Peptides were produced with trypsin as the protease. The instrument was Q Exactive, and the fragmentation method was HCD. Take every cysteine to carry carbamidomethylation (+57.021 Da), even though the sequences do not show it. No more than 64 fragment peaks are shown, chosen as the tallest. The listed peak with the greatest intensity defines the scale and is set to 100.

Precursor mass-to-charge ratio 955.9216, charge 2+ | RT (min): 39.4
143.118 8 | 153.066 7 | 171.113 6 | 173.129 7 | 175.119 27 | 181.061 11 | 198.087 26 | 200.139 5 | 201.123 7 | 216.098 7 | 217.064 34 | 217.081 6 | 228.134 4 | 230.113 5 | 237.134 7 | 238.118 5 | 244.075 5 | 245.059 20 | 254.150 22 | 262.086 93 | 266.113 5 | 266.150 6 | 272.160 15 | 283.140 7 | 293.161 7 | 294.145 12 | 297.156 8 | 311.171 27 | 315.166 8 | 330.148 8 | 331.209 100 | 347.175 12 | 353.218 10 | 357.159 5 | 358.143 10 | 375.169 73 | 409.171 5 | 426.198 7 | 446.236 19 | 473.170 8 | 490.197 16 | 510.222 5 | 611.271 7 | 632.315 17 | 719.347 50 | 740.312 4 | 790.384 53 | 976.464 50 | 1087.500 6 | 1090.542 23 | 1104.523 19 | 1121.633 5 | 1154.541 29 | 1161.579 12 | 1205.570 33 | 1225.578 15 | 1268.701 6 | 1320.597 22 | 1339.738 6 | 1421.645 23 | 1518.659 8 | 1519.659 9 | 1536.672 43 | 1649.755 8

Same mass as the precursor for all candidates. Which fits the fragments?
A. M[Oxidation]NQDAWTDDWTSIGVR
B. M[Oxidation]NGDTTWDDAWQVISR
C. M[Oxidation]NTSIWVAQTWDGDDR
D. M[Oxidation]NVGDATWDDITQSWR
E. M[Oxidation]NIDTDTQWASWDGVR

The peptide is M[Oxidation]NIDTDTQWASWDGVR (E).

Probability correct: 0.99
Explained peaks:
y1	175.119
y3	331.209
y4	446.236
y5	632.315
y6	719.347
y7	790.384
y8	976.464
y9	1104.523
y10	1205.570
y11	1320.597
y12	1421.645
y13	1536.672
y14	1649.755
b2	262.086
b3	375.169
b4	490.197
y9-NH3	1087.500
y13-H2O	1518.659
b2-CH4SO	198.087
b2-H2O	244.075
b2-NH3	245.059
b3-CH4SO	311.171
b3-H2O	357.159
b3-NH3	358.143
b4-CH4SO	426.198
b4-NH3	473.170
a3	347.175
internal NI-CO	200.139
internal DT	217.081
internal NI	228.134
internal TQ	230.113
y13-H2O M+1	1519.659
Looks chimeric with: GITVNTVAPGFIETDM[Oxidation]TK [z=2] - b2 171.113, b3 272.160, y4 510.222, y5 611.271, y6 740.312, y10 1154.541, y11 1225.578